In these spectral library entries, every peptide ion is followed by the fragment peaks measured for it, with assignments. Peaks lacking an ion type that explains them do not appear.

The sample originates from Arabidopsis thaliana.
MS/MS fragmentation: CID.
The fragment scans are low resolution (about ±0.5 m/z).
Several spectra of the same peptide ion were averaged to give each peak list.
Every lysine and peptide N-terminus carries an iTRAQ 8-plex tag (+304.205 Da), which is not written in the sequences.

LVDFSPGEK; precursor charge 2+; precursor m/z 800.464
418.35 47 b1
451.51 34 y1
452.49 9 y1 isotope
517.34 25 b2
632.33 100 b3
633.47 13 b3 isotope
734.44 61 y4
735.45 9 y4 isotope
779.44 28 b4
780.55 13 b4 isotope
791.81 47 precursor-H2O++
821.58 27 y5
848.53 16 b5-H2O
866.51 26 b5
867.51 15 b5 isotope
968.60 75 y6
969.68 15 y6 isotope
1083.70 42 y7
1149.62 30 b8
1182.74 58 y8
1183.83 12 y8 isotope
Probability correct: 99%